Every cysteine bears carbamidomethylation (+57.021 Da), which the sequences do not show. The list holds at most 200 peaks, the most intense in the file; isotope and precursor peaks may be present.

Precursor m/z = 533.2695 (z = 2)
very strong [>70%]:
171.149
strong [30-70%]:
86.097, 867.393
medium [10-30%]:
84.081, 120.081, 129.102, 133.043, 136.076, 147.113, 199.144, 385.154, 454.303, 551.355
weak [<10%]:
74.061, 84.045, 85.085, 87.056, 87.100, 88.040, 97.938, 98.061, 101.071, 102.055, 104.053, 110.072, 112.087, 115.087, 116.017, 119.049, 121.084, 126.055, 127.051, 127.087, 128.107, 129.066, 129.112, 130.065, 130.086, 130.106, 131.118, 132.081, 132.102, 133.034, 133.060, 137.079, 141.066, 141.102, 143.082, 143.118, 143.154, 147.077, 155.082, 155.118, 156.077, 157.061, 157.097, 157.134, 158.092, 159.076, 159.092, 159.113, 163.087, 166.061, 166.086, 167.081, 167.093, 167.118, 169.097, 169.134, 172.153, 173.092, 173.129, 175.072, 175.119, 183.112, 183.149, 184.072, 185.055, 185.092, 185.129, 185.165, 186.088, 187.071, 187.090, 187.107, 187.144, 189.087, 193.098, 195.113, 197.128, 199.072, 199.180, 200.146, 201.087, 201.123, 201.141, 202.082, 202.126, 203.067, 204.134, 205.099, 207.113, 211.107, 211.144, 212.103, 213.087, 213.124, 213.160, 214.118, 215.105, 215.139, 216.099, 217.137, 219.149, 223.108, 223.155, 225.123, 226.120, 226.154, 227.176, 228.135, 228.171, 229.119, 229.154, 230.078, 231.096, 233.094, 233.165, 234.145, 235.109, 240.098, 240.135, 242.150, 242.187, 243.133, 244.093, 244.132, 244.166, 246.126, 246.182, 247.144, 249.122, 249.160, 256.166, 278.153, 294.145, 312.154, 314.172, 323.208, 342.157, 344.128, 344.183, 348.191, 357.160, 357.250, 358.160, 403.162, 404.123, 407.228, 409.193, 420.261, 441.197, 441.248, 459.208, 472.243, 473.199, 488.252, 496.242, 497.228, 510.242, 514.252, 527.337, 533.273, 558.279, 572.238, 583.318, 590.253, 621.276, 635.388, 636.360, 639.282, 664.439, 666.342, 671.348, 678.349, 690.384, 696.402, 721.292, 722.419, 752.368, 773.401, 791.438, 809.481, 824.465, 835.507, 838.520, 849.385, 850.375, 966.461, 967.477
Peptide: VVDLETMMK 99%
Modifications: none
Calculated monoisotopic mass: 1064.5246 Da
Explained intensity: 60%
Bonds covered: 8 of 8
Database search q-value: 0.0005
Protein's organism: Nematostella vectensis
Observed mass: 1064.524 Da
Order not fixed by the main ion series: none
Fragment ions:
74.061,immonium T
84.045,immonium E-H2O
84.081,immonium K-NH3
85.085,immonium K-NH3 iso1
86.097,immonium L/I
87.100,immonium L/I iso1
88.040,immonium D
102.055,immonium E
104.053,immonium M
129.102,y1-H2O
130.086,y1-NH3
147.113,y1
171.149,a2
172.153,a2 iso1
187.107,int VD-CO
199.144,b2
200.146,b2 iso1
201.123,int DL-CO
202.126,int DL-CO iso1
205.099,int TM-CO
213.087,int ET-H2O
215.105,int VD
215.139,int LE-CO
225.123,int LE-H2O
229.119,int DL
231.096,int ET
233.094,int TM
243.133,int LE
278.153,y2
314.172,b3
344.183,int LET
358.160,int DLE
409.193,y3
459.208,int DLET
510.242,y4
533.273,p++
621.276,y5-H2O
639.282,y5
752.368,y6
849.385,y7-H2O
850.375,y7-NH3
867.393,y7
966.461,y8

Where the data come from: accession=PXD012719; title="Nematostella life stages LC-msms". Organism of origin: Nematostella vectensis. The digestion used trypsin. The mass spectrometer was Q Exactive. The software merged each recognised isotope cluster into one peak at charge 1.